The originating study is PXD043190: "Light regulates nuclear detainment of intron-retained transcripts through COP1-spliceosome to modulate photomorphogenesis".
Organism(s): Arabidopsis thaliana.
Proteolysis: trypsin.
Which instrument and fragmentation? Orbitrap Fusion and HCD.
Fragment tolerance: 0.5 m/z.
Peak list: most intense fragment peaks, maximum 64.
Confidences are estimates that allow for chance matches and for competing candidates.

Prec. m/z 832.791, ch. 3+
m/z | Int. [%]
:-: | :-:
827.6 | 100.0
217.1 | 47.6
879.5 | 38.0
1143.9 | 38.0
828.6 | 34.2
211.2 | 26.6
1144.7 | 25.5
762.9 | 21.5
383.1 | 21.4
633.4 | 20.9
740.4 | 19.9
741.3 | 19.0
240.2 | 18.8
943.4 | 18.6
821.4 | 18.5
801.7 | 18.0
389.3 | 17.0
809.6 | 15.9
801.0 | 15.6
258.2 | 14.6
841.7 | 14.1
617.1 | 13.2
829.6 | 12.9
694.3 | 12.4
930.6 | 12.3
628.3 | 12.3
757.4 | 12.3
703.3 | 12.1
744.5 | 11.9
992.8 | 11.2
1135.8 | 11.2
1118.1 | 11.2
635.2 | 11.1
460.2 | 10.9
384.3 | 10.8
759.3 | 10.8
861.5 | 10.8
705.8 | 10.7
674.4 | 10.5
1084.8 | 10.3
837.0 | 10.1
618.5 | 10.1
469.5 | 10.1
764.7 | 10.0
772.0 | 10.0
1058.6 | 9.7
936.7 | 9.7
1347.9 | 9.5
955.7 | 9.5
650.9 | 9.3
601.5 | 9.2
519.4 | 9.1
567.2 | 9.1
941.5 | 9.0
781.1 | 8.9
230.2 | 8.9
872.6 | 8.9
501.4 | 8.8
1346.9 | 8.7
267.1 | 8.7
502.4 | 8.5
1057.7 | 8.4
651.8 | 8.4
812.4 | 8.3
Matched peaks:
389.3: y3+
827.6: y7+
955.7: y8+
1084.8: y9+
1346.9: y11+
781.1: y13++
943.4: y16++
1057.7: y18++
1143.9: y20++
211.2: b2+
740.4: b7+
936.7: b9+
519.4: b10++
633.4: b12++
258.2: y2-H2O+
240.2: a3+
828.6: y7+ isotope
Peptide call: PLGDTQKPVTLDFEKPLVELEK
Estimated probability: 0.99
PTMs: none | Monoisotopic mass: 2495.3523 Da | Explained intensity: 37% | Cleavages seen: 12 of 21 | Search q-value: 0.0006 | Observed mass: 2495.351 Da | Residues the ladder does not order: P1-L2, G3-D4, T5-Q6, P8-V9, P16-E19, L20-K22